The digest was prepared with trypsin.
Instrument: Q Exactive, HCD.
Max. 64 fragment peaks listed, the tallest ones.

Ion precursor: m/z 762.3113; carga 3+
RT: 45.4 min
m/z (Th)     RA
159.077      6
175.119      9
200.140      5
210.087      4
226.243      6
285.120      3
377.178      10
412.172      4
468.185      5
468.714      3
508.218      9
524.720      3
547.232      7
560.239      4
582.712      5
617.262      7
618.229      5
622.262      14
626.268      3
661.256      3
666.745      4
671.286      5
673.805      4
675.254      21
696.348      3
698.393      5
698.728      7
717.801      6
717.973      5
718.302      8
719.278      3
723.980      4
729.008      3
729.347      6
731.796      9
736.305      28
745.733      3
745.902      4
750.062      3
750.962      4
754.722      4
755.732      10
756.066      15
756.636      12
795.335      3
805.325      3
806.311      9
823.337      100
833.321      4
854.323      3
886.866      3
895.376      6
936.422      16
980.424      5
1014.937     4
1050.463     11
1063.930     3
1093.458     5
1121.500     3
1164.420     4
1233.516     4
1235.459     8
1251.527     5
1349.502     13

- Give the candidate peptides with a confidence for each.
  - ASS(ph)GIEAHSDEANISNNMSDR, probability 98%

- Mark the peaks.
  y1 175.119, y3 377.178, y4 508.218, y5 622.262, y6 736.305, y7 823.337, y7 2+ 412.172, y8 936.422, y8 2+ 468.714, y9 1050.463, y10 1121.500, y14 2+ 795.335, y16 2+ 895.376, y18 2+ 980.424, y19 2+ 1063.930, b2 159.077, b8 833.321, b11 1164.420, b11 2+ 582.712, b12 1235.459, b12 2+ 618.229, b13 1349.502, b13 2+ 675.254, b14 2+ 731.796, y6-NH3 719.278, y7-H2O 805.325, y7-NH3 806.311, y11-NH3 1233.516, y11-NH3 2+ 617.262, y13-H2O 2+ 717.801, y16-NH3 2+ 886.866, y19-H3PO4 2+ 1014.937, b4-H3PO4 285.120, b13-H3PO4 1251.527, b13-H3PO4 2+ 626.268, b13-NH3 2+ 666.745, prec-NH3 3+ 756.636, y13-H2O 2+ isotope 718.302

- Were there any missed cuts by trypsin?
  The peptide contains none.